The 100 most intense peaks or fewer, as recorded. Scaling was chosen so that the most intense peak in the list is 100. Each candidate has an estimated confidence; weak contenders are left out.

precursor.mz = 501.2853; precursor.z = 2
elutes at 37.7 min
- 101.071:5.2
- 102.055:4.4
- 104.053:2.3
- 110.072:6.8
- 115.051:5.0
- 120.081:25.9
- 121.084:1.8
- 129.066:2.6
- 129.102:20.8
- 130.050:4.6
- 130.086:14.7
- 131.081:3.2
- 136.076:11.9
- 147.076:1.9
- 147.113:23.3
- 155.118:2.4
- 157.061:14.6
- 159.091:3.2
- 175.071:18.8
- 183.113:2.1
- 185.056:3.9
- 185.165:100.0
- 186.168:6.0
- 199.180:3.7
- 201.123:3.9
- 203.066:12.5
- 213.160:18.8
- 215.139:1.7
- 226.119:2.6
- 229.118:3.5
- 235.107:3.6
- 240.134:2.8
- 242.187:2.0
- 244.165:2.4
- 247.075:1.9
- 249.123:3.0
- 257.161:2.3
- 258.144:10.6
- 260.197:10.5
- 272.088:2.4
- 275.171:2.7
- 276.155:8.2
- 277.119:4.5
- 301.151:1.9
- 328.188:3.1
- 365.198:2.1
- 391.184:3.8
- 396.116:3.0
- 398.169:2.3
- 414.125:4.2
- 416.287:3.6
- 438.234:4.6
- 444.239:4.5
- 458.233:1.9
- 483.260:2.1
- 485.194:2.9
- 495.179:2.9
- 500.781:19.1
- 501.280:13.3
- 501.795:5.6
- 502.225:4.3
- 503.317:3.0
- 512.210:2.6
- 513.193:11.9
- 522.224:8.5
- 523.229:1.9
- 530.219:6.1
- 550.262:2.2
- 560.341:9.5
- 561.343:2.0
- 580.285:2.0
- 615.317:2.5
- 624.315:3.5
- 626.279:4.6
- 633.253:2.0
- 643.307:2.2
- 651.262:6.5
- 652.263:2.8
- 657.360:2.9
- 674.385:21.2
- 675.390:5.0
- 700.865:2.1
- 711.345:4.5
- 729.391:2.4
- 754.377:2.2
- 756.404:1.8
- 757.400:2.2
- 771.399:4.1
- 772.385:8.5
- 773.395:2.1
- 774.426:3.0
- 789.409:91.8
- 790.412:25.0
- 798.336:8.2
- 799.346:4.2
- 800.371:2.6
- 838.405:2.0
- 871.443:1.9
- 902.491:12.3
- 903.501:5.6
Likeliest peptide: VIDNGSGVIK
Probability correct: 99%
Modified residues: none
Mass error: +0.7 ppm
Explained intensity: 54%
Bond coverage: 9 of 9
Cleavage: one end was not made by the enzyme
Stretches of unproven order: none
Peak assignments: 129.10 y1-H2O, 130.09 y1-NH3, 147.11 y1, 185.17 a2, 186.17 a2 iso1, 201.12 internal ID-CO, 213.16 b2, 229.12 internal ID, 242.19 y2-H2O, 260.20 y2, 301.15 internal GSGV, 328.19 b3, 416.29 y4, 503.32 y5, 560.34 y6, 561.34 y6 iso1, 626.28 b7-NH3, 643.31 b7, 657.36 y7-NH3, 674.39 y7, 675.39 y7 iso1, 771.40 y8-H2O, 772.39 y8-NH3, 773.40 y8-NH3 iso1, 789.41 y8, 790.41 y8 iso1, 902.49 y9, 903.50 y9 iso1

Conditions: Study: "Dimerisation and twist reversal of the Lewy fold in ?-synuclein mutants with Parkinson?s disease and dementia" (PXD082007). Sample origin: Homo sapiens. Sample details: material: brain; extract: sarkosyl-insoluble fraction; method: label-free LC-MS/MS, Q Exactive Plus. Protein digestion was performed with trypsin. Fragmented using HCD.